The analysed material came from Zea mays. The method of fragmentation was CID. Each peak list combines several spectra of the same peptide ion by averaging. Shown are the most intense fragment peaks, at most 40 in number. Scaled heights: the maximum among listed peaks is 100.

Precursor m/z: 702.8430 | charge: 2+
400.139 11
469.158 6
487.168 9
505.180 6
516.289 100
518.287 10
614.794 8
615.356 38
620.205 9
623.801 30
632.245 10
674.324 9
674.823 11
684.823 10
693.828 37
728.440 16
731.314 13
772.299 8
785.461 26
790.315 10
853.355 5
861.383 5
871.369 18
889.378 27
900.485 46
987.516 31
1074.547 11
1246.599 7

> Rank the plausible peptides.
GTN(+0.98)GSSN(+0.98)GIVPMLR (99%)

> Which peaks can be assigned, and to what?
516.289,y4+
615.356,y5+ +V
728.440,y6+ +I
785.461,y7+ +G
900.485,y8+ +N(+0.98)
987.516,y9+ +S
1074.547,y10+ +S
1246.599,y12+ +N(+0.98)G
623.801,y12++
674.324,y13++ +T
505.180,b6+
620.205,b7+ +N(+0.98)
790.315,b9+ +GI
889.378,b10+ +V
614.794,y12-H2O++
400.139,b5-H2O+
487.168,b6-H2O+
772.299,b9-H2O+
871.369,b10-H2O+
861.383,a10+
693.828,p-H2O++
674.823,y13++ iso1